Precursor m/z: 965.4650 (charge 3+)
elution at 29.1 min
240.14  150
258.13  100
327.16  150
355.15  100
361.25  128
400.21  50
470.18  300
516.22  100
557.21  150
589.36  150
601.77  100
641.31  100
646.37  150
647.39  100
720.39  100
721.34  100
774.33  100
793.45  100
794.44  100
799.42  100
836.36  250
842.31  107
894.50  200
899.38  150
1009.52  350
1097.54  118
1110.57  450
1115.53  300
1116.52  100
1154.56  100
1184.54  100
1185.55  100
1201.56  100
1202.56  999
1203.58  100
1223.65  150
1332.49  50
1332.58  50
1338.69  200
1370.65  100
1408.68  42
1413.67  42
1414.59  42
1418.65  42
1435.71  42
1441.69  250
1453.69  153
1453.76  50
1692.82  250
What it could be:
  KPVDDTTEASASPAADDLTDTFGDLTLK, fairly confident, 90%
Chemical formula: C123H196N30O50; Intensity explained: 65%; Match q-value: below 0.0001; Residues the ladder does not order: K1-A11, P13-A14, D24-L25, T26-K28
Fragment matches:
361.25 y3
589.36 y5
646.37 y6
793.45 y7
894.50 y8
1009.52 y9
1110.57 y10
1223.65 y11
1338.69 y12
1453.69 y13
1692.82 y16
1115.53 b11
1202.56 b12
601.77 b12^2
1370.65 b14
1441.69 b15
721.34 b15^2
836.36 b17^2
1435.71 y13-H2O
1184.54 b12-H2O
1185.55 b12-NH3
641.31 b13-H2O^2
1116.52 b22-NH3^2

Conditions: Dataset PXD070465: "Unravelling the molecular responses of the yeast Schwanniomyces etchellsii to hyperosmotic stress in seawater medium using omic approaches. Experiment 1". Recorded for this sample: organism: Schwanniomyces etchellsii; strain: CECT 11406; material: yeast cells. The protease used was trypsin. For these measurements the instrument was TripleTOF 6600+.